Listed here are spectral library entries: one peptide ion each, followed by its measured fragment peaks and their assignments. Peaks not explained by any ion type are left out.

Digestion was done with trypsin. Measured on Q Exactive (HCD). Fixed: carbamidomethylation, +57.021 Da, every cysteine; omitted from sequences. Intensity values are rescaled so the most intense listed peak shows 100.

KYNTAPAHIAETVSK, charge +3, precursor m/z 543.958
129.102 : 100 y1-H2O
130.086 : 17 y1-NH3
136.076 : 22 Imm-Y
141.102 : 3 AP-CO internal
145.097 : 3 TA-CO internal
147.113 : 25 y1
157.133 : 3 IA-CO internal
169.097 : 3 AP internal
173.092 : 3 TA internal
185.128 : 5 IA internal
187.107 : 2 VS internal
188.104 : 4 NT-CO internal
198.087 : 6 NT-H2O internal
201.087 : 3 AE internal
216.099 : 12 NT internal
216.134 : 13 y2-H2O
223.156 : 8 HI-CO internal
234.145 : 39 y2
240.135 : 3 APA internal
251.151 : 4 HI internal
269.125 : 4 NTA-H2O internal
274.156 : 4 b2-H2O
275.139 : 4 b2-NH3
278.113 : 9 YN internal
284.125 : 6 AET-H2O internal
287.135 : 3 NTA internal
292.165 : 5 b2
302.135 : 8 AET internal
306.157 : 7 PAH internal
333.214 : 6 y3
361.150 : 8 YNT-H2O internal
379.161 : 4 YNT internal
419.242 : 4 PAHI internal
434.260 : 9 y4
442.224 : 25 b8++
442.741 : 14 y8++
490.279 : 5 PAHIA internal
498.766 : 7 b9++
526.790 : 8 y10++
534.280 : 7 b10++
561.266 : 3 b5-NH3
562.313 : 5 y11++
563.307 : 6 y5
578.291 : 10 b5
634.341 : 28 y6
640.325 : 9 b12-H2O++
718.388 : 6 a7
728.375 : 5 b7-H2O
746.382 : 30 b7
747.417 : 22 y7
883.439 : 6 b8
955.512 : 3 y9
1052.573 : 18 y10
1123.617 : 3 y11
Posterior probability: 99%

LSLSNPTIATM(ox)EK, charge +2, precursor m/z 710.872
129.102 : 72 y1-H2O
147.113 : 28 y1
173.128 : 51 a2
183.113 : 27 b2-H2O
199.109 : 24 PT internal
201.123 : 65 b2
288.157 : 18 SLS internal
296.198 : 37 b3-H2O
297.158 : 17 LSN-H2O internal
314.205 : 13 b3
315.164 : 16 LSN internal
423.189 : 31 y3
453.733 : 22 y8++
524.238 : 42 y4
595.276 : 63 y5
644.362 : 24 y6-CH4SO
708.362 : 28 y6
809.414 : 31 y7
842.467 : 100 y8-CH4SO
906.459 : 88 y8
1020.499 : 26 y9
1107.526 : 31 y10
Posterior probability: 99%

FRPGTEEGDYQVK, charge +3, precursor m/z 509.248
120.081 : 21 Imm-F
129.102 : 56 y1-H2O
130.087 : 20 y1-NH3
136.076 : 100 Imm-Y
147.113 : 28 y1
246.181 : 18 y2
287.150 : 51 b2-NH3
304.177 : 24 b2
335.670 : 6 b6-H2O++
336.118 : 6 GDY internal
356.227 : 6 y3-H2O
374.239 : 4 y3
458.250 : 9 b4
464.179 : 5 GDYQ internal
514.211 : 4 PGTEE internal
537.303 : 16 y4
541.285 : 18 b5-H2O
559.299 : 11 b5
652.324 : 5 y5
688.336 : 15 b6
709.350 : 20 y6
838.391 : 7 y7
989.417 : 5 b9
Posterior probability: 99%